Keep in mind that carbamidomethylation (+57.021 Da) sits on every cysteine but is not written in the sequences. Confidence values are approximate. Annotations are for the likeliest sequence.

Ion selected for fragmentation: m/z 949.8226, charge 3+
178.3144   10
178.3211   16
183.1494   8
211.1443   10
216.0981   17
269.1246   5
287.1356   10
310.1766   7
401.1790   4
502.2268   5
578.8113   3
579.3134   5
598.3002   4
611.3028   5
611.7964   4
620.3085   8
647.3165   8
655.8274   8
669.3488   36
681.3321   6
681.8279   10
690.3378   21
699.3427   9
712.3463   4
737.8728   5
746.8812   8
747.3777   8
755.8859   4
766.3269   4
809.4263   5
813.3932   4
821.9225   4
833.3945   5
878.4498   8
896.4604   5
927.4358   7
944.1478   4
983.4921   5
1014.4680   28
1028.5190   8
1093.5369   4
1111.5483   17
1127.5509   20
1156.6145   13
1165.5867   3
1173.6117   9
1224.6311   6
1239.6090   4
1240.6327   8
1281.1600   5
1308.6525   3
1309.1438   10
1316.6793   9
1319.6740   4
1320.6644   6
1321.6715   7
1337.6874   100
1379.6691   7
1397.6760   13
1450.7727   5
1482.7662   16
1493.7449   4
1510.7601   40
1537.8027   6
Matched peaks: 310.1766 [y2 +KY]; 598.3002 [y4 +CK]; 712.3463 [y5 +N]; 813.3932 [y6 +T]; 927.4358 [y7 +N]; 1014.4680 [y8 +S]; 1127.5509 [y9 +L]; 1240.6327 [y10 +L]; 1337.6874 [y11 +P]; 669.3488 [y11^2+]; 1450.7727 [y12 +L]; 1537.8027 [y13 +S]; 1173.6117 [y20^2+]; 1281.1600 [y22^2+ +NT]; 1316.6793 [y23^2+ +A]; 216.0981 [b2 +TN]; 287.1356 [b3 +A]; 401.1790 [b4 +N]; 502.2268 [b5 +T]; 983.4921 [b9]; 1111.5483 [b10 +Q]; 1239.6090 [b11 +Q]; 620.3085 [b11^2+]; 655.8274 [b12^2+ +A]; 1397.6760 [b13 +S]; 699.3427 [b13^2+]; 1510.7601 [b14 +L]; 755.8859 [b14^2+]; 1319.6740 [y11-H2O]; 1320.6644 [y11-NH3]; 269.1246 [b3-H2O]; 1093.5369 [b10-H2O]; 611.3028 [b11-H2O^2+]; 611.7964 [b11-NH3^2+]; 647.3165 [b12-NH3^2+]; 1379.6691 [b13-H2O]; 690.3378 [b13-H2O^2+]; 1493.7449 [b14-NH3]; 746.8812 [b14-H2O^2+]; 747.3777 [b14-NH3^2+]; 1482.7662 [a14]; 944.1478 [precursor-NH3^3+]; 183.1494 [int LP-CO]; 211.1443 [int LP]; 1321.6715 [y11-NH3 M+1]
Best match: TNANTPDRLQQASLPLLSNTNCKKY, 0.99
Modifications: only the fixed ones; Chemical formula: C120H199N37O41S; Monoisotopic mass: 2846.4345 Da; Error: +4.0 ppm; Intensity explained: 80%; Protein match: Chymotrypsinogen A (P00766); Location: 147-171; Taxon: Bos taurus

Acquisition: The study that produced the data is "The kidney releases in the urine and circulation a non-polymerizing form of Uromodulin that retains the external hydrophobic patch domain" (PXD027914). The analysed material came from Homo sapiens. The study asks whether a non-polymerizing form of uromodulin that keeps the external hydrophobic patch (THP+EHP) exists in urine and serum. Uromodulin was immunoprecipitated from human urine (after removing polymerizing THP) or from serum and digested with trypsin or chymotrypsin to map its C terminus by LC-MS/MS with different fragmentation modes. Sample details: method: Orbitrap Fusion Lumos, chymotrypsin digest, EThcD. Digest: chymotrypsin. The spectra were recorded with HCD fragmentation.